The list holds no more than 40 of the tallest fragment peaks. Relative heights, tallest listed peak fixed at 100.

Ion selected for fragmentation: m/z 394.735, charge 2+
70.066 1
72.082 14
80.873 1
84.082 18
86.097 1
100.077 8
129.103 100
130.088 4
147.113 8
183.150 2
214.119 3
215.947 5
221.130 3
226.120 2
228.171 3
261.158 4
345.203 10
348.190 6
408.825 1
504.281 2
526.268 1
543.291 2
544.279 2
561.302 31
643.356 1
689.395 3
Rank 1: VKGGVSNK, very strong, 99%
Measured neutral mass: 787.455 Da
Annotated peaks: 72.08 = immonium V | 84.08 = immonium K-NH3 | 129.10 = y1-H2O | 130.09 = y1-NH3 | 147.11 = y1 | 214.12 = int. GGV | 228.17 = b2 | 261.16 = y2 | 345.20 = y7^2+ | 348.19 = y3 | 504.28 = y5 | 543.29 = y6-H2O | 544.28 = y6-NH3 | 561.30 = y6 | 689.40 = y7

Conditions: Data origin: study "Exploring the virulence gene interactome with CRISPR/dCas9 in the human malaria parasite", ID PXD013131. Organism of origin: Plasmodium falciparum 3D7. The sample: strain: 3D7. enzyme=trypsin. Which instrument and fragmentation? Q Exactive HF-X and HCD.